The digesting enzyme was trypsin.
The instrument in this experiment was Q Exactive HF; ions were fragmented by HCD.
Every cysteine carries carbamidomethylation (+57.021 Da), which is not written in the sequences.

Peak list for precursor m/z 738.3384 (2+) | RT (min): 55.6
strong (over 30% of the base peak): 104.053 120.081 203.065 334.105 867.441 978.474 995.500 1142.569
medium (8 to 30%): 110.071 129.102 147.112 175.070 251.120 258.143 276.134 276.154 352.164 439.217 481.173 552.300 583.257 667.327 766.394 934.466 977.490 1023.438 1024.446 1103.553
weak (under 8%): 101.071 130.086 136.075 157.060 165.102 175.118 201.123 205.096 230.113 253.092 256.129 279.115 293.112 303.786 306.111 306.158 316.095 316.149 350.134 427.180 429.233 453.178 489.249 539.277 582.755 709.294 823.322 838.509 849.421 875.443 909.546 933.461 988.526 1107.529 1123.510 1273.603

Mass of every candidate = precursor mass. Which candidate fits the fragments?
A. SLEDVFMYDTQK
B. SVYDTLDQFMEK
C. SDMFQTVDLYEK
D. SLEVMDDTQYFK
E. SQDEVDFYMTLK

The answer is C.

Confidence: very strong, 99%
Ion assignments: imm. M 104.053; y7+ 867.441; imm. F 120.081; b3+ 334.105; y8+ 995.500; y8-NH3+ 978.474; b2+ 203.065; y9+ 1142.569; y5+ 667.327; y3+ 439.217; int(MF-CO) 251.120; y4+ 552.300; y6+ 766.394; int(FQ) 276.134; y2+ 276.154; y1+ 147.112; y8-H2O+ 977.490; y2-H2O+ 258.143; y1-H2O+ 129.102; a2+ 175.070; b4+ 481.173; b3-H2O+ 316.095; y1-NH3+ 130.086; a4+ 453.178; imm. Q 101.071; imm. Y 136.075; y8-H2O++ 489.249; y10+ 1273.603; int(TVDL) 429.233; a3+ 306.111; int(TVD) 316.149; int(TV) 201.123; int(QT) 230.113; int(YE) 293.112; int(MF) 279.115